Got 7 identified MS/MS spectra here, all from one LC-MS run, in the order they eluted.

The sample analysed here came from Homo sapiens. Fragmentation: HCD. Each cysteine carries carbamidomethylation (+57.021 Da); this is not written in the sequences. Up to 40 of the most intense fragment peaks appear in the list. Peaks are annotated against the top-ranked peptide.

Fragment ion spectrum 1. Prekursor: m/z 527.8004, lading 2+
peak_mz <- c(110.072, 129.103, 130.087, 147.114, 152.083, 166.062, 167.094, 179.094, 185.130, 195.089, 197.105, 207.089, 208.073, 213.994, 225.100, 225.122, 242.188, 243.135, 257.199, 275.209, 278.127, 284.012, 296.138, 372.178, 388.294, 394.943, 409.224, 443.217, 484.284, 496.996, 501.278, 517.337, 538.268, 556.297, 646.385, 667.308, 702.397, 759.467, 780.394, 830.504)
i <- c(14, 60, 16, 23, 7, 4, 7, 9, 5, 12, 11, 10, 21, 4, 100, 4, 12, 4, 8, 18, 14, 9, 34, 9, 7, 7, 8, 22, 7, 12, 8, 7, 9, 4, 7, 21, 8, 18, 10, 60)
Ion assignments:
| m/z | ion |
|---|---|
| 147.114 | y1 |
| 275.209 | y2 |
| 388.294 | y3 |
| 517.337 | y4 |
| 646.385 | y5 |
| 759.467 | y6 |
| 830.504 | y7 |
| 484.284 | y8²⁺ |
| 225.100 | b2 |
| 296.138 | b3 |
| 409.224 | b4 |
| 538.268 | b5 |
| 667.308 | b6 |
| 780.394 | b7 |
| 129.103 | y1-H2O |
| 130.087 | y1-NH3 |
| 257.199 | y2-H2O |
| 207.089 | b2-H2O |
| 278.127 | b3-H2O |
| 197.105 | a2 |
| 185.130 | int AL |
| 242.188 | int IK |
| 243.135 | int LE |
| 372.178 | int LEE |
| 443.217 | int ALEE |
| 110.072 | immonium H |
Putative IDs:
1. SHALEEIKK (confidence 99%)

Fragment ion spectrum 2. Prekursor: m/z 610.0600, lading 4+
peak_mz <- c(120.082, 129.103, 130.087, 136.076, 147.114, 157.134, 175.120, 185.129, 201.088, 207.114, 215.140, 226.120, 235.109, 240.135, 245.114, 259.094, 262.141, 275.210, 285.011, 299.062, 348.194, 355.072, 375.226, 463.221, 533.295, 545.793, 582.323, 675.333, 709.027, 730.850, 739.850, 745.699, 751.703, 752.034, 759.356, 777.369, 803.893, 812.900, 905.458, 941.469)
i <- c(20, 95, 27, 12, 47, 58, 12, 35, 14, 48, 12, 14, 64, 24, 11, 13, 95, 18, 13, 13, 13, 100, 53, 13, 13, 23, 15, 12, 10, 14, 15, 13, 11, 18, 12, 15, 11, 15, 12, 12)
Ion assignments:
| m/z | ion |
|---|---|
| 147.114 | y1 |
| 275.210 | y2 |
| 533.295 | y4 |
| 777.369 | y6 |
| 905.458 | y7 |
| 545.793 | y9²⁺ |
| 675.333 | y12²⁺ |
| 812.900 | y14²⁺ |
| 941.469 | y16²⁺ |
| 751.703 | y19³⁺ |
| 185.129 | b2 |
| 129.103 | y1-H2O |
| 130.087 | y1-NH3 |
| 759.356 | y6-H2O |
| 730.850 | y13-NH3²⁺ |
| 803.893 | y14-H2O²⁺ |
| 157.134 | a2 |
| 120.082 | immonium F |
| 752.034 | y19³⁺+i |
Putative IDs:
1. LAEEIEKFQGSDGKKEDEEKK (confidence 99%)

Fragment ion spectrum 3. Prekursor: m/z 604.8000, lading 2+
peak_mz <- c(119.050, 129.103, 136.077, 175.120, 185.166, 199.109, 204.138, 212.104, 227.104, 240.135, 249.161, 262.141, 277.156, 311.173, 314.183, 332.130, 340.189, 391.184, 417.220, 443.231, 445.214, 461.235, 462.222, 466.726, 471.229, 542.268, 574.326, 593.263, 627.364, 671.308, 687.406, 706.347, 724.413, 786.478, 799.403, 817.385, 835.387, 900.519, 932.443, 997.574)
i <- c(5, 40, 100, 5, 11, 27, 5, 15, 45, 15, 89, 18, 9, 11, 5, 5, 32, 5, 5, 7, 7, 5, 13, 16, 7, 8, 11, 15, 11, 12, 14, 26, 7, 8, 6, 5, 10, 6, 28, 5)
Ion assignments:
| m/z | ion |
|---|---|
| 262.141 | y2 |
| 391.184 | y3 |
| 462.222 | y4 |
| 593.263 | y5 |
| 706.347 | y6 |
| 835.387 | y7 |
| 932.443 | y8 |
| 466.726 | y8²⁺ |
| 277.156 | b2 |
| 817.385 | y7-H2O |
| 249.161 | a2 |
| 199.109 | int PE-CO |
| 227.104 | int PE |
| 332.130 | int MAE |
| 340.189 | int LPE |
| 445.214 | int ELMA |
| 471.229 | int PELM |
| 542.268 | int PELMA |
| 671.308 | int PELMAE |
| 136.077 | immonium Y |
Putative IDs:
1. YLPELMAEKD (confidence 99%)

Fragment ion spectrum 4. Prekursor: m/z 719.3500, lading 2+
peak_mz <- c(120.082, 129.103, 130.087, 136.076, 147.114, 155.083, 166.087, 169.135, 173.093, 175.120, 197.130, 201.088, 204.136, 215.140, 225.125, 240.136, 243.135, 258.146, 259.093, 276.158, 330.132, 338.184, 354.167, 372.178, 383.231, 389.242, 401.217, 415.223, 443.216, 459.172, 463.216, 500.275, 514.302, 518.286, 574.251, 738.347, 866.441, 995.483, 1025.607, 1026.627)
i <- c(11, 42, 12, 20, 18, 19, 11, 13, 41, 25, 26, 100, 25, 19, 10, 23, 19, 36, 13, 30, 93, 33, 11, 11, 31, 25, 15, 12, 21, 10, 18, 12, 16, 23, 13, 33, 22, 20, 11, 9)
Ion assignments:
| m/z | ion |
|---|---|
| 147.114 | y1 |
| 204.136 | y2 |
| 463.216 | y5 |
| 738.347 | y7 |
| 866.441 | y8 |
| 995.483 | y9 |
| 201.088 | b2 |
| 330.132 | b3 |
| 443.216 | b4 |
| 129.103 | y1-H2O |
| 130.087 | y1-NH3 |
| 574.251 | y6-NH3 |
| 173.093 | a2 |
| 415.223 | a4 |
| 215.140 | int EI-CO |
| 225.125 | int EI-H2O |
| 240.136 | int EK-H2O |
| 243.135 | int EI |
| 258.146 | int EK |
| 259.093 | int EE |
| 354.167 | int EEI-H2O |
| 372.178 | int EEI |
| 500.275 | int EIEK |
| 120.082 | immonium F |
Putative IDs:
1. AEEIEKFQGSDGK (confidence 99%)

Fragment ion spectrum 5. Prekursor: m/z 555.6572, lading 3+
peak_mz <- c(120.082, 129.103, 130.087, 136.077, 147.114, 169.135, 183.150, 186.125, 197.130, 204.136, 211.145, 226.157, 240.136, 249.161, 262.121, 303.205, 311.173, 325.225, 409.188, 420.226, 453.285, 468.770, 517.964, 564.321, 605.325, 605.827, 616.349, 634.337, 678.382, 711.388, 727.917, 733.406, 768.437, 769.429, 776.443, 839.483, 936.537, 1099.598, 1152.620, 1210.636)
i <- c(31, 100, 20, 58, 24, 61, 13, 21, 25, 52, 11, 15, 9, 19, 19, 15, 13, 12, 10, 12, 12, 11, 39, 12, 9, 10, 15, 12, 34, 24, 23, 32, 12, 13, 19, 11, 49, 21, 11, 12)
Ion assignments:
| m/z | ion |
|---|---|
| 147.114 | y1 |
| 204.136 | y2 |
| 303.205 | y3 |
| 564.321 | y5 |
| 711.388 | y6 |
| 839.483 | y7 |
| 936.537 | y8 |
| 468.770 | y8²⁺ |
| 1099.598 | y9 |
| 678.382 | y11²⁺ |
| 727.917 | y12²⁺ |
| 776.443 | y13²⁺ |
| 517.964 | y13³⁺ |
| 211.145 | b2 |
| 129.103 | y1-H2O |
| 130.087 | y1-NH3 |
| 186.125 | y2-H2O |
| 1210.636 | y10-NH3 |
| 605.827 | y10-NH3²⁺ |
| 183.150 | a2 |
| 169.135 | int PV-CO |
| 197.130 | int PV |
| 226.157 | int PK |
| 262.121 | int FN |
| 325.225 | int PVK |
| 409.188 | int FNF |
| 420.226 | int KQY |
| 453.285 | int PVKQ |
| 616.349 | int PVKQY |
| 634.337 | int PKFNF |
| 733.406 | int PKFNFV |
| 120.082 | immonium F |
| 136.077 | immonium Y |
Putative IDs:
1. IPVKQYPKFNFVGK (confidence 99%)

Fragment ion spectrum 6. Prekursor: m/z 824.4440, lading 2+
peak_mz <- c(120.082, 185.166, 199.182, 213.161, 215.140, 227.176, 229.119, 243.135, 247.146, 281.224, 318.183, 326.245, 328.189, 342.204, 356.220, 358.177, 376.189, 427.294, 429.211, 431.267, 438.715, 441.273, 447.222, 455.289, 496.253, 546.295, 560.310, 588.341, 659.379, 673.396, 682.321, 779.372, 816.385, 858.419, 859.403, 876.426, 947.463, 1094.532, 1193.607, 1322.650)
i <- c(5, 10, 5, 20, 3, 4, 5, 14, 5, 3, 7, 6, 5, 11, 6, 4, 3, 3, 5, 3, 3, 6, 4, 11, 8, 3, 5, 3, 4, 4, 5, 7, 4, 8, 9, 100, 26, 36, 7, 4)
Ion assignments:
| m/z | ion |
|---|---|
| 496.253 | y4 |
| 682.321 | y6 |
| 779.372 | y7 |
| 876.426 | y8 |
| 438.715 | y8²⁺ |
| 947.463 | y9 |
| 1094.532 | y10 |
| 1193.607 | y11 |
| 1322.650 | y12 |
| 213.161 | b2 |
| 326.245 | b3 |
| 455.289 | b4 |
| 858.419 | y8-H2O |
| 859.403 | y8-NH3 |
| 185.166 | a2 |
| 427.294 | a4 |
| 199.182 | int LI-CO |
| 215.140 | int IE-CO |
| 227.176 | int LI |
| 229.119 | int EV |
| 243.135 | int IE |
| 247.146 | int VF |
| 318.183 | int VFA |
| 342.204 | int IEV |
| 356.220 | int LIE |
| 358.177 | int EVF-H2O |
| 376.189 | int EVF |
| 120.082 | immonium F |
Putative IDs:
1. VLIEVFAPPGEAYSR (confidence 99%)

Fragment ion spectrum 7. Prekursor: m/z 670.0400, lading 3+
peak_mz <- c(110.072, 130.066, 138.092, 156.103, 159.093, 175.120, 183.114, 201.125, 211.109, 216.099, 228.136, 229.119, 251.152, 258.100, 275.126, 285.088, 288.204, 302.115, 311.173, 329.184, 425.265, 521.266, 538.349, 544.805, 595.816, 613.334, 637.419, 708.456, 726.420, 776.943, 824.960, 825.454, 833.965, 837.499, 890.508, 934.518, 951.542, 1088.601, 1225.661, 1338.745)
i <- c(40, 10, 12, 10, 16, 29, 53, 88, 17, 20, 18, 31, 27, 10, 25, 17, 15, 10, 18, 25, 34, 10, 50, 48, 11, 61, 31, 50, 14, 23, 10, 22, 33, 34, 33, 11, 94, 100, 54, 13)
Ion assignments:
| m/z | ion |
|---|---|
| 175.120 | y1 |
| 288.204 | y2 |
| 425.265 | y3 |
| 538.349 | y4 |
| 637.419 | y5 |
| 708.456 | y6 |
| 837.499 | y7 |
| 951.542 | y8 |
| 1088.601 | y9 |
| 544.805 | y9²⁺ |
| 1225.661 | y10 |
| 613.334 | y10²⁺ |
| 1338.745 | y11 |
| 726.420 | y12²⁺ |
| 776.943 | y13²⁺ |
| 833.965 | y14²⁺ |
| 890.508 | y15²⁺ |
| 229.119 | b2 |
| 934.518 | y8-NH3 |
| 824.960 | y14-H2O²⁺ |
| 825.454 | y14-NH3²⁺ |
| 211.109 | b2-H2O |
| 201.125 | a2 |
| 216.099 | int NT |
| 228.136 | int LN |
| 251.152 | int IH |
| 275.126 | int HH |
| 311.173 | int LNT-H2O |
| 329.184 | int LNT |
| 110.072 | immonium H |
Putative IDs:
1. EVLNTLIHHNEAVLHLR (confidence 90%)